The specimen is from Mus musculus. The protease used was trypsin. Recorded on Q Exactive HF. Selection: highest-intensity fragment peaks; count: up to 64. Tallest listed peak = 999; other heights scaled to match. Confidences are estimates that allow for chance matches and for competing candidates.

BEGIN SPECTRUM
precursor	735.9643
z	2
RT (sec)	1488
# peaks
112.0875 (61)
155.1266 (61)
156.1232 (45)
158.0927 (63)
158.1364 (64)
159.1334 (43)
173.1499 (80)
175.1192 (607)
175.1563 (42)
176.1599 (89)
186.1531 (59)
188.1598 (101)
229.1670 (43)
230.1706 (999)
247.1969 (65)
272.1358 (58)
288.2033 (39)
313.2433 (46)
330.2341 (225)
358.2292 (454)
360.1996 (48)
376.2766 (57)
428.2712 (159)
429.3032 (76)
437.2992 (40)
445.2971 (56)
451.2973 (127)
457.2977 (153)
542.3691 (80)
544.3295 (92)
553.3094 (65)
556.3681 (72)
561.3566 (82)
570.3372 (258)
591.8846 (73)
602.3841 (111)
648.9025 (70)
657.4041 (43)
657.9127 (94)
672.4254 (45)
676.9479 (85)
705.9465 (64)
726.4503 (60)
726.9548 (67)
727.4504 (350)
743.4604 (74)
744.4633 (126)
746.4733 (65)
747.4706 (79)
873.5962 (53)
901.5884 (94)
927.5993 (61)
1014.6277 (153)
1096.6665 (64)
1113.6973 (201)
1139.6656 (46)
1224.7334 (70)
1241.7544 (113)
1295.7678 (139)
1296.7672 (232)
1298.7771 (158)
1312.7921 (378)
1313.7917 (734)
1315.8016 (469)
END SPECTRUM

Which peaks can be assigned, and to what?
y1 +R 175.12 | y3 +AN 360.20 | y5 +PL 570.34 | y6 +K[TMT6plex] 927.60 | y7 +S 1014.63 | y8 +V 1113.70 | b1 +[TMT6plex]-Q 358.23 | b2 +V 457.30 | b3 +S 544.33 | b4 +K[TMT6plex] 901.59 | b4²⁺ 451.30 | b6²⁺ +PL 556.37 | b7²⁺ +A 591.88 | b8²⁺ +N 648.90 | y1-NH3 158.09 | y2-NH3 272.14 | y5-NH3 553.31 | y8-NH3 1096.67 | a1 330.23 | a2 429.30 | a4 873.60 | p-H2O²⁺ 726.95 | p-NH3²⁺ 727.45 | imm R-NH3 112.09 | tag ion 230.17

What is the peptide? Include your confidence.
[TMT6plex]-QVSK[TMT6plex]PLANR
Certainty: firm

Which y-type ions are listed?
y1, y3, y5, y6, y7 and y8.

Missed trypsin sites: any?
No missed cleavages.

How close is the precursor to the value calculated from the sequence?
Since the calculated m/z is 735.9615, the error works out to +3.8 ppm.

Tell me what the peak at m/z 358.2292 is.
The peak at m/z 358.2292 comes from b1, that is, the first residue (Q), charge 1+.